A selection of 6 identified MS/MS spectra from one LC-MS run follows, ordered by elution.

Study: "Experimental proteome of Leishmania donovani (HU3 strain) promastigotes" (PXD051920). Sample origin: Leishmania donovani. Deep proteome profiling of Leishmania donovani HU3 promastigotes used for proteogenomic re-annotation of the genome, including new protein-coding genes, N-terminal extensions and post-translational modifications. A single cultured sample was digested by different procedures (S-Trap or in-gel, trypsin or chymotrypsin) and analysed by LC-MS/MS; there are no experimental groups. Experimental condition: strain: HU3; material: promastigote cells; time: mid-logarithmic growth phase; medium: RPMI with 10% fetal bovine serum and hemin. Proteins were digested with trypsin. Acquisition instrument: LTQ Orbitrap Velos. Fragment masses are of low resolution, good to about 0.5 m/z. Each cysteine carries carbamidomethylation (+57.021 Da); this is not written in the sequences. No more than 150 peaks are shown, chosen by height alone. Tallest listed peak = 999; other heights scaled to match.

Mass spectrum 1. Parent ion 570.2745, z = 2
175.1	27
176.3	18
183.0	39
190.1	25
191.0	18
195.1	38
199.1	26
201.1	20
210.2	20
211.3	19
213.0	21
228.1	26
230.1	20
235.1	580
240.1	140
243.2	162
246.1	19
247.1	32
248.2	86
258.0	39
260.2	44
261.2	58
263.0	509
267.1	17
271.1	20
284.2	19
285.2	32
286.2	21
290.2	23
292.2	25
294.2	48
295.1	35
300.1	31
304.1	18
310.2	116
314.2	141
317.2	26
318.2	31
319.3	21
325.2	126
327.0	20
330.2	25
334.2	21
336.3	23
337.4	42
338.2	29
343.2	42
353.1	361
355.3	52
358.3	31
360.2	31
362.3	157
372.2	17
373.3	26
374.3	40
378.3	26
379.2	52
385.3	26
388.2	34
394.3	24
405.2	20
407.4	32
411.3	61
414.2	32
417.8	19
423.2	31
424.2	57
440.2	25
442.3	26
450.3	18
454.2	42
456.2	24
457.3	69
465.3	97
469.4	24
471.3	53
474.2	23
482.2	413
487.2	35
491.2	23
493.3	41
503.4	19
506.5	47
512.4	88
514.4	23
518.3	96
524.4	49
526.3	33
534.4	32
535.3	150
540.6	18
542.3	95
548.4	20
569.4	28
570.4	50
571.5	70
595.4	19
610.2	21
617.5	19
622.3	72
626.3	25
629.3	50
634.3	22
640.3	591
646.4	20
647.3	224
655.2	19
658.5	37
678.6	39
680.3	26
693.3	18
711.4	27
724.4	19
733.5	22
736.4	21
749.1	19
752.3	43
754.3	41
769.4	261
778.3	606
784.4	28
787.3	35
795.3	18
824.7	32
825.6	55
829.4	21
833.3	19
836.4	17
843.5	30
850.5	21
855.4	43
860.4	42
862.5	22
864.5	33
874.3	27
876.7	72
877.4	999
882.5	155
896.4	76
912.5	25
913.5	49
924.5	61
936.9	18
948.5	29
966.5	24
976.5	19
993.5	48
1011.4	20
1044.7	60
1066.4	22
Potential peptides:
  YVVMENEQK: 99%
Measured neutral mass: 1138.534 Da
Matched peaks:
877.4,y7
778.3,y6
235.1,a2
263.0,b2
647.3,y5
362.3,b3
465.3,a4
518.3,y4
622.3,b5
629.3,y5-H2O
993.5,b8
493.3,b4
334.2,a3
736.4,b6

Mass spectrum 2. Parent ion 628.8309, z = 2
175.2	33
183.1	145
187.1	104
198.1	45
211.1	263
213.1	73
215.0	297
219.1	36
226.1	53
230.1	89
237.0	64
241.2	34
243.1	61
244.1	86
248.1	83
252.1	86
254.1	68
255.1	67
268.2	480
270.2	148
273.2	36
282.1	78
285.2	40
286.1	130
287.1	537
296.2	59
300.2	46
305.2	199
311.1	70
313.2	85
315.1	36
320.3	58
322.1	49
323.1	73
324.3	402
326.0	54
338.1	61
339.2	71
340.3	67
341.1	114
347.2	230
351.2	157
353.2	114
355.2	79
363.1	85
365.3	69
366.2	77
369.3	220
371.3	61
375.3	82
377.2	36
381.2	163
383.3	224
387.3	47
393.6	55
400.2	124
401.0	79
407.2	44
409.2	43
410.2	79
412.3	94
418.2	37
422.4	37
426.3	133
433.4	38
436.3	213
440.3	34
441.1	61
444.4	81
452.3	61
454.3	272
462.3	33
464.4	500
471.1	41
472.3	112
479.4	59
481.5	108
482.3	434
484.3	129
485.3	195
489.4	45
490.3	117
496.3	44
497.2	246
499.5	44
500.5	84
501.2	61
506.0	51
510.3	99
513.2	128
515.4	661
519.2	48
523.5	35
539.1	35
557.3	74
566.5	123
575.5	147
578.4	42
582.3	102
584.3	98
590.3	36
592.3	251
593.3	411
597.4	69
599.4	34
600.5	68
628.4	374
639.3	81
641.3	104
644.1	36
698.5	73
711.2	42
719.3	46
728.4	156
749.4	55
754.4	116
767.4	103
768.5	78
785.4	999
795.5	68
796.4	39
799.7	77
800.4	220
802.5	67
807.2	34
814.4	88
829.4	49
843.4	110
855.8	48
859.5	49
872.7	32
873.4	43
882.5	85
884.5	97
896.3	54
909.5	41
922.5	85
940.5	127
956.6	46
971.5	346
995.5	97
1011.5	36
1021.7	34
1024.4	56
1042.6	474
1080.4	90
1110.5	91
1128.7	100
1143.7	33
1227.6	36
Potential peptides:
  TLASVGTHDLDK: 99%
Measured neutral mass: 1255.647 Da
Matched peaks:
785.4,y7
268.2,b3-H2O
1042.6,y10
971.5,y9
215.0,b2
454.3,b5-H2O
728.4,y6
286.1,b3
490.3,y4
472.3,b5
187.1,a2
767.4,b8
884.5,y8
995.5,b10
1110.5,b11
244.1,y2-H2O
882.5,b9
375.3,y3
444.4,a5
355.2,b4-H2O
749.4,b8-H2O

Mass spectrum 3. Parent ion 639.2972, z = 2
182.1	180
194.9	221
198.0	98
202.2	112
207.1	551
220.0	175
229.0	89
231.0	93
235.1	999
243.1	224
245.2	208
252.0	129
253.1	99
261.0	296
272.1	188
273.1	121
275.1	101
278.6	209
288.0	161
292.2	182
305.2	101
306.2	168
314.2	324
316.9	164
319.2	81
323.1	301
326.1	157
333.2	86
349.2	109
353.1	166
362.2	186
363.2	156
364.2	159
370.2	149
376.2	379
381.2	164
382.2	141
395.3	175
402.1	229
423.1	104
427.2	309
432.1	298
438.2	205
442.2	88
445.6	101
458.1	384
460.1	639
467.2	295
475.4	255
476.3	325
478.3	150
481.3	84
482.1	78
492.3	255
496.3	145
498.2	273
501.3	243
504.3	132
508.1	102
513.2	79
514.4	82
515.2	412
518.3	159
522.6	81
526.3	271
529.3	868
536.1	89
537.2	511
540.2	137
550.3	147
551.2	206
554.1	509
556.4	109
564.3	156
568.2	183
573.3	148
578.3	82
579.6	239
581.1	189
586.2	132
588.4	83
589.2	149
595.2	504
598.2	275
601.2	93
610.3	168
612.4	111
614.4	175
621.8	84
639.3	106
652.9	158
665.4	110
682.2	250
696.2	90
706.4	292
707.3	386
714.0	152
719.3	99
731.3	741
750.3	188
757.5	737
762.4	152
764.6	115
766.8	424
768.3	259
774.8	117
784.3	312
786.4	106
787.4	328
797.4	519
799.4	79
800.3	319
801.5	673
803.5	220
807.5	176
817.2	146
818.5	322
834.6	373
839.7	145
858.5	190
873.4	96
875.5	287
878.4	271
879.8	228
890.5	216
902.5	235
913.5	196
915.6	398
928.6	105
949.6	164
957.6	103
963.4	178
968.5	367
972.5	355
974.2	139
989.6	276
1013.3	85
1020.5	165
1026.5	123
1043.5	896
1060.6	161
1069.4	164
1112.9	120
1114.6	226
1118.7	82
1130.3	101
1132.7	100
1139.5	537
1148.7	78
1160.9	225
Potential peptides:
  YAAGNYYVNDK: 99%
Measured neutral mass: 1276.580 Da
Matched peaks:
235.1,b2
1043.5,y9
801.5,y6
207.1,a2
915.6,y7
376.2,y3
972.5,y8
902.5,b8
1114.6,y10
245.2,y2-NH3
306.2,b3
363.2,b4
513.2,y9-H2O²⁺

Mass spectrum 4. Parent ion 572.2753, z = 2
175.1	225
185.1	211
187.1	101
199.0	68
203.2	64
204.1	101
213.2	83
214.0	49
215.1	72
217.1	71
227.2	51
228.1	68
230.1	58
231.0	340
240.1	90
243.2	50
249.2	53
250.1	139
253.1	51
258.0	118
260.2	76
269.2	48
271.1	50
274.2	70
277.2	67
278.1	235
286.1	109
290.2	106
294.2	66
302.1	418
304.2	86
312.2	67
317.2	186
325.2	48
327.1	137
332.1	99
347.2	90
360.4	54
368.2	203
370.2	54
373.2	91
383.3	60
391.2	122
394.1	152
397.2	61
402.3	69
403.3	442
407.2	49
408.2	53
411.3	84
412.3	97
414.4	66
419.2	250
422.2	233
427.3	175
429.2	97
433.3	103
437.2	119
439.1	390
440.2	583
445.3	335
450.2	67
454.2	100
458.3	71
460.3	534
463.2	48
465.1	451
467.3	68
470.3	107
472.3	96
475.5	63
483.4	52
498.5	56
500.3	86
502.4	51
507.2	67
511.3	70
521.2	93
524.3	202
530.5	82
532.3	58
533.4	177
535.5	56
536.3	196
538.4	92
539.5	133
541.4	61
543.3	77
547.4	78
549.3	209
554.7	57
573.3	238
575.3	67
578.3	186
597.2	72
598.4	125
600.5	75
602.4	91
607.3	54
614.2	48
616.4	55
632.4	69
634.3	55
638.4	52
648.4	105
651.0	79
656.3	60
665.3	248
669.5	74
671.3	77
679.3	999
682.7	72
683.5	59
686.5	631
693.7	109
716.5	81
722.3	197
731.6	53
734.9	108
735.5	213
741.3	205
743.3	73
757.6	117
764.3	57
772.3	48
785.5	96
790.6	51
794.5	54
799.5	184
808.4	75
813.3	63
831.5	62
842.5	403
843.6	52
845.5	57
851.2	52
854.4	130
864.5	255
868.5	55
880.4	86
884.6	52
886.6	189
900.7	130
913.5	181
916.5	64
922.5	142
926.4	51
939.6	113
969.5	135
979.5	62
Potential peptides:
  DDAYLYLDR: 99%
Measured neutral mass: 1142.536 Da
Matched peaks:
679.3,y5
465.1,b4
403.3,y3
302.1,b3
842.5,y6
231.0,b2
175.1,y1
741.3,b6
578.3,b5
913.5,y7
969.5,b8
854.4,b7
290.2,y2
274.2,a3
843.6,y6 isotope

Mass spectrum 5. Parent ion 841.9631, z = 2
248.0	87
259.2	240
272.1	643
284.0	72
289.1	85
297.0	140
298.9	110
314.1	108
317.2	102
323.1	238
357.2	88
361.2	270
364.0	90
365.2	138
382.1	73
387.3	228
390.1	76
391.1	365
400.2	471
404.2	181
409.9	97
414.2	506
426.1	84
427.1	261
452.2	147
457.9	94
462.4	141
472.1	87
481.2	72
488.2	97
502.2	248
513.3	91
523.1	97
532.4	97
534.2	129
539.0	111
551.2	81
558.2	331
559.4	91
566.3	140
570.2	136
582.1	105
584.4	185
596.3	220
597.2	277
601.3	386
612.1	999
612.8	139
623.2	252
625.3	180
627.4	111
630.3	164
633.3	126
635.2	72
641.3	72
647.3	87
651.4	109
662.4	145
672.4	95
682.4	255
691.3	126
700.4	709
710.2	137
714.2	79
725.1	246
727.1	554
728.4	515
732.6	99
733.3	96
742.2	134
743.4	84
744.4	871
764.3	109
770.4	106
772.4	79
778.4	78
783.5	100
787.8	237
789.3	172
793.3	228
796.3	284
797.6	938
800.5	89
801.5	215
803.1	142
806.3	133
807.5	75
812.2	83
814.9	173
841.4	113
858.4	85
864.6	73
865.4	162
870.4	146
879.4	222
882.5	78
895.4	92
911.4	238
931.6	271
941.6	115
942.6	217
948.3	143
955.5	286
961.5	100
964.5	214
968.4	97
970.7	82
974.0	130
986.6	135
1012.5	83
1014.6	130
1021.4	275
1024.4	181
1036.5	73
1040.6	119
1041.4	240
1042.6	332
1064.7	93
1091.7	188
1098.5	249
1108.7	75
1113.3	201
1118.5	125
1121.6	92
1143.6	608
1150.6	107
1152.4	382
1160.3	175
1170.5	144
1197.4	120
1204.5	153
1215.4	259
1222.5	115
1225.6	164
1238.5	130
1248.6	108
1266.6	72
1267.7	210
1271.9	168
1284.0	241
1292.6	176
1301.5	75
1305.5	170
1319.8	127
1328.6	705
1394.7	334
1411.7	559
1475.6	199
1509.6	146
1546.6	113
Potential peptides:
  LLQGQTTVDDVLQPR: 99%
Measured neutral mass: 1681.912 Da
Matched peaks:
612.1,y5
1328.6,y12
272.1,y2
1143.6,y10
1411.7,b13
400.2,y3
1152.4,b11-H2O
1042.6,y9
623.2,b6-H2O
1170.5,b11
941.6,y8
513.3,y4
382.1,y3-H2O
1266.6,b12-NH3
641.3,b6

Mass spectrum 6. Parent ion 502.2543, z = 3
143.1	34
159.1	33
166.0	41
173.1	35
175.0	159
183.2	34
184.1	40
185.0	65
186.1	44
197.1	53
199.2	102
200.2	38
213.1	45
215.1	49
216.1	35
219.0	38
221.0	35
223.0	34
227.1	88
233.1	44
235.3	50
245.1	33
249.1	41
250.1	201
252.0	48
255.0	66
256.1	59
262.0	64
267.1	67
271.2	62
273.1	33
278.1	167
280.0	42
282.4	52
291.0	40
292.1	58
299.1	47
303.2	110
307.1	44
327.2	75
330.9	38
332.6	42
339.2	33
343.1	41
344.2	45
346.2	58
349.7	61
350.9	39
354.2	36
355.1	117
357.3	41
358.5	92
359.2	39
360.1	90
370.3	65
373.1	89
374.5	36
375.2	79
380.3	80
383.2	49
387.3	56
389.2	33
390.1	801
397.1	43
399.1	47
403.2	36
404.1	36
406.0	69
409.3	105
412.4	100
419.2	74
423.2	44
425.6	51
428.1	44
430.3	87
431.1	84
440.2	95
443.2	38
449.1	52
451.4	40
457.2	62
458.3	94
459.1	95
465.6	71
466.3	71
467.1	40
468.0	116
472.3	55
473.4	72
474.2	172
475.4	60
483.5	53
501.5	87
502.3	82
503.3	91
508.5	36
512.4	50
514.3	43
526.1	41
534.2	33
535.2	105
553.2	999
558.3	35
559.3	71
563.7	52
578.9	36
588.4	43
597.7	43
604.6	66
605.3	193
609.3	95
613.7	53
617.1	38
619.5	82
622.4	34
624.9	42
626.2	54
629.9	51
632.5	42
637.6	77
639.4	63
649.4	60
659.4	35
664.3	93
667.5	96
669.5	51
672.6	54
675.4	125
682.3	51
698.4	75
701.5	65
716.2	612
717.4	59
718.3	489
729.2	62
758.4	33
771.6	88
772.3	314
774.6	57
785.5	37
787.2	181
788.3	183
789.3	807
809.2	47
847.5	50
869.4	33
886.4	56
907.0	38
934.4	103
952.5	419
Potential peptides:
  NYLVDIAYYSQR: 99%
Measured neutral mass: 1503.741 Da
Matched peaks:
553.2,y4
789.3,b7
390.1,y3
716.2,y5
718.3,b6
952.5,b8
250.1,a2
605.3,b5 or y10-H2O²⁺
787.2,y6
278.1,b2
175.0,y1
303.2,y2
535.2,y4-H2O
934.4,b8-H2O
360.1,b6²⁺
373.1,y3-NH3 or b3-H2O
717.4,y5 isotope